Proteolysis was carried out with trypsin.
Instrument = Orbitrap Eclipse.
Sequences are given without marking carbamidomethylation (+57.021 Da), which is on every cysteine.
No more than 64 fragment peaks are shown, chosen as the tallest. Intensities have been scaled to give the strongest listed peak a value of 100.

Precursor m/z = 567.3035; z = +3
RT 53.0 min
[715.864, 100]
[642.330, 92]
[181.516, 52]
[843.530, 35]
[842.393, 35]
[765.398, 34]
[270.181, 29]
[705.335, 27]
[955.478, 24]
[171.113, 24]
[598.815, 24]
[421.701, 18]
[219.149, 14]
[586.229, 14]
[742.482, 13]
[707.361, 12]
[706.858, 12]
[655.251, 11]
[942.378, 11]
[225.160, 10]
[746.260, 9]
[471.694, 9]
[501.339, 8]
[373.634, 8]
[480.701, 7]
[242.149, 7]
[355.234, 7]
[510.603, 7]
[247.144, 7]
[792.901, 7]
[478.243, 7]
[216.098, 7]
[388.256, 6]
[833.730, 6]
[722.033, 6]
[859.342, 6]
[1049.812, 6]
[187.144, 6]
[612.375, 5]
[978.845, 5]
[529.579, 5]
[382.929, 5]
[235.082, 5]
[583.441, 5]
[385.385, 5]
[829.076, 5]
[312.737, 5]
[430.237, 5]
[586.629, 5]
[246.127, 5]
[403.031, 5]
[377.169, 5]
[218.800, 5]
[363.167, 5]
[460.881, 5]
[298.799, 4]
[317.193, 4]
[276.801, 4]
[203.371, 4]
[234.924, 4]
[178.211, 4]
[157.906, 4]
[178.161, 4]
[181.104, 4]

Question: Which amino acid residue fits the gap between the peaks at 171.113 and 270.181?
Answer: The match is valine (V): gap 99.068, residue mass 99.068.

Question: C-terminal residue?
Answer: R, arginine.

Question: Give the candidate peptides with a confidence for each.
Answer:
- GLVFSGALLHGCEALR (confidence 99%)

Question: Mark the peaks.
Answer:
715.864: y(13)++
642.330: y(12)++
842.393: y(7)
765.398: y(14)++
270.181: b(3)
705.335: y(6)
955.478: y(8)
171.113: b(2)
598.815: y(11)++
421.701: y(7)++
219.149: int. VF-CO
707.361: b(14)++ M+1
706.858: b(14)++
242.149: int. GAL
355.234: int. GALL
510.603: y(14)+++
247.144: int. VF
478.243: y(8)++
216.098: int. SGA
363.167: int. FSGA
Probable second peptide in the scan: DHSVM(+15.99)CITLQLLQK/3 at m/z 567.96, with y(3) 388.256, y(4) 501.339, b(5) 586.229, y(6) 742.482, b(6) 746.260, y(7) 843.530, b(7) 859.342